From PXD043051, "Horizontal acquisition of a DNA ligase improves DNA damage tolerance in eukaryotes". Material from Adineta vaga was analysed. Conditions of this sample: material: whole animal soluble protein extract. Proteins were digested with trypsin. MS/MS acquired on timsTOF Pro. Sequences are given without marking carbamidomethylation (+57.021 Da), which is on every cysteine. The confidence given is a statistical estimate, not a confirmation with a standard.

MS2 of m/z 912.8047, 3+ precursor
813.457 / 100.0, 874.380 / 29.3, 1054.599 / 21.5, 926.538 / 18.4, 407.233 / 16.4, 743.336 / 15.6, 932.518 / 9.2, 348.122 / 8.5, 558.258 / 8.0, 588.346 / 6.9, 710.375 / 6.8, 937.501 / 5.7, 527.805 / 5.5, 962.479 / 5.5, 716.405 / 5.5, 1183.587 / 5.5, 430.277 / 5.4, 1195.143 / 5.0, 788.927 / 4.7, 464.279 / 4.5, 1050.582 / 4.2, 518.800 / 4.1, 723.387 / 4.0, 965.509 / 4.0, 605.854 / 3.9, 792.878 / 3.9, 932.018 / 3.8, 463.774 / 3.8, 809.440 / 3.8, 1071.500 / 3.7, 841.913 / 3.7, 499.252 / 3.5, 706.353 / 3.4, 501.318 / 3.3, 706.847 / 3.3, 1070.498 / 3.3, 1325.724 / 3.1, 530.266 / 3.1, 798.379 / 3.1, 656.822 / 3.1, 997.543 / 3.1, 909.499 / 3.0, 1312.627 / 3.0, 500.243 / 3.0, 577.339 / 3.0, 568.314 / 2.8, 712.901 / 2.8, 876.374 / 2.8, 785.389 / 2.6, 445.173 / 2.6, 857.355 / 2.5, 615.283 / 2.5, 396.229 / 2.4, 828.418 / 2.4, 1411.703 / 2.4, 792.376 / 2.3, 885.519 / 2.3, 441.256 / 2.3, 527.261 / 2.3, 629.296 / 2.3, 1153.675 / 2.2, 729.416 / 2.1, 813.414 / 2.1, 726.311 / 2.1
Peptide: AEM(ox)PLGQMPVLEVDGVQLPQSAAIAR - 99%
Mods: oxidation on M3
Monoisotopic mass: 2735.3986 Da
Mass error: -2.3 ppm
Intensity explained: 75%
Bond coverage: 19 of 25
Stretches of unproven order: A1-M3, P9-V10, A23-R26
Fragment matches:
813.457 → y8
874.380 → b8
1054.599 → y10
926.538 → y9
407.233 → y8²⁺
743.336 → b7
348.122 → b3
558.258 → b5
588.346 → y6
527.805 → y10²⁺
716.405 → y7
1183.587 → b11
430.277 → y4
1195.143 → y23²⁺
518.800 → y10-H2O²⁺
605.854 → y12²⁺
932.018 → y18²⁺
463.774 → y9²⁺
1071.500 → b10+i
501.318 → y5
1070.498 → b10
1325.724 → y13
530.266 → a5
997.543 → y19²⁺
1312.627 → b12
577.339 → y11²⁺
712.901 → y14²⁺
445.173 → b4
857.355 → b8-NH3
615.283 → b6
1411.703 → b13
441.256 → int. MPVL
527.261 → int. PLGQM
1153.675 → y11
726.311 → b7-NH3